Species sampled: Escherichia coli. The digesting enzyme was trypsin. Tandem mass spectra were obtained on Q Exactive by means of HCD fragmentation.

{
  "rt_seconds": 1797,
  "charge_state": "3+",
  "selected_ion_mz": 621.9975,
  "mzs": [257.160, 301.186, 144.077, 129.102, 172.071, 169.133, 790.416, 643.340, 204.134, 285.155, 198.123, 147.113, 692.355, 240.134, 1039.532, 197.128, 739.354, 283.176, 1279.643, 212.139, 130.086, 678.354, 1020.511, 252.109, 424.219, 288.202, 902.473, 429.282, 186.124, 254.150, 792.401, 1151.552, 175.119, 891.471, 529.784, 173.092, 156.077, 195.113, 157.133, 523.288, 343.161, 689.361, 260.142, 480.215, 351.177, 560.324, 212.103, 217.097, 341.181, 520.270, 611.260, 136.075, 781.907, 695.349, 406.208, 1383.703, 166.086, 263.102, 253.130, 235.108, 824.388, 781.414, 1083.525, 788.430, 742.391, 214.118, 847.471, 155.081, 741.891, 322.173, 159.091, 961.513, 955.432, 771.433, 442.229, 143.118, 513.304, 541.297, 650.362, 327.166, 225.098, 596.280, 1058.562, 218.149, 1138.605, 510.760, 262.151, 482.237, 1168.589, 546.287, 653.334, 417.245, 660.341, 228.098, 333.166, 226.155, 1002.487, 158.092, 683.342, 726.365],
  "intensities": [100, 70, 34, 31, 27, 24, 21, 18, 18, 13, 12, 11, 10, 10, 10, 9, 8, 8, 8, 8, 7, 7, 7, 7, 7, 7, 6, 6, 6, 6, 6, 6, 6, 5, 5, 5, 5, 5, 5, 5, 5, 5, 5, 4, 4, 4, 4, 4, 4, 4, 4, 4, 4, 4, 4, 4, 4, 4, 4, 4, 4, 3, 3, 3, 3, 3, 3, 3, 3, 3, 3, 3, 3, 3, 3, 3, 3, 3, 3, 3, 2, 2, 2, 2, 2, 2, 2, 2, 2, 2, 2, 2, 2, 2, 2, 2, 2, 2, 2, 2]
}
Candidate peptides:
- [Carbamidomethyl]-NIPVGSTVHNVEMKPGK - highly likely
Theoretical neutral mass: 1862.9673 Da
Precursor error: +1.8 ppm
Intensity explained: 66%
Bonds covered: 14 of 16
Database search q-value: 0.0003
Protein: Large ribosomal subunit protein uL2 (rplB, P60424)
Species: Escherichia coli
Measured neutral mass: 1862.971 Da
Assigned peaks: 147.113 is y1 | 204.134 is y2 | 301.186 is y3 | 429.282 is y4 | 560.324 is y5 | 689.361 is y6 | 788.430 is y7 | 902.473 is y8 | 1039.532 is y9 | 520.270 is y9++ | 1138.605 is y10 | 1383.703 is y13 | 692.355 is y13++ | 741.891 is y14++ | 790.416 is y15++ | 172.071 is b1 | 285.155 is b2 | 129.102 is y1-H2O | 130.086 is y1-NH3 | 186.124 is y2-H2O | 283.176 is y3-H2O | 781.414 is y15-H2O++ | 781.907 is y15-NH3++ | 144.077 is a1 | 257.160 is a2 | 155.081 is internal PG | 169.133 is internal PV-CO | 197.128 is internal PV | 214.118 is internal NV | 226.155 is internal KP | 252.109 is internal HN | 254.150 is internal PVG | 260.142 is internal MK | 341.181 is internal PVGS | 343.161 is internal NVE | 351.177 is internal VHN | 442.229 is internal PVGST | 541.297 is internal PVGSTV | 742.391 is y14++ isotope